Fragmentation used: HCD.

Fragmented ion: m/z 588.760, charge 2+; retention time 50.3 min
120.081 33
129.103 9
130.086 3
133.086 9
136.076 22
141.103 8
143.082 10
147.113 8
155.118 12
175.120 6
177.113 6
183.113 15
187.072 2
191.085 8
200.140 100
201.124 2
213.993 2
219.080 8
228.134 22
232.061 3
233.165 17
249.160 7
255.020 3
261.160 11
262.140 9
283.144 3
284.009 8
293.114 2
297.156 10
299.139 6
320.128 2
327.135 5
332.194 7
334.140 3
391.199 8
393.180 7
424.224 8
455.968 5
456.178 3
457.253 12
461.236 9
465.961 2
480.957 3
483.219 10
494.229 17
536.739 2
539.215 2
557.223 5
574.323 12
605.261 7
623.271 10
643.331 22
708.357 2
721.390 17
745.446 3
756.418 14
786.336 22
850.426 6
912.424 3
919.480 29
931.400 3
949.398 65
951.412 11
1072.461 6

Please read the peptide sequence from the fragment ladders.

In neutral form, the 2+ precursor at m/z 588.760 has a mass of 1175.505 Da.

y series, read from the C-terminus, starting from water plus a proton (19.018):
y1 147.113: +128.095 = K
y2 262.140: +115.027 = D
y3 393.180: +131.040 = M
y4 494.229: +101.049 = T
y5 623.271: +129.042 = E
y6 786.336: +163.065 = Y
y7 949.398: +163.062 = Y
Step from the final y ion to the whole peptide (MH+): 227.11 = a gap, perhaps L/I + N, or Q + V

b series from the N-terminal end, starting value H+ (1.007):
b2 228.134: +227.127 = a gap, perhaps A + R, or L/I + N, or Q + V
b3 391.199: +163.065 = Y

Partial sequence: [gap 227.127]YYETMDK.

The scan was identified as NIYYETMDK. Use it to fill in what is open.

Gap 227.127 -> NI (227.127)
The whole peptide comes to 1175.517 Da, against 1175.505 measured.

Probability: 0.90
Annotated peaks: 129.103 y1-H2O, 130.086 y1-NH3, 136.076 imm. Y, 147.113 y1, 200.140 a2, 228.134 b2, 262.140 y2, 293.114 YE internal, 299.139 YY-CO internal, 327.135 YY internal, 391.199 b3, 393.180 y3, 456.178 YYE internal, 494.229 y4, 557.223 YYET internal, 605.261 y5-H2O, 623.271 y5, 786.336 y6, 949.398 y7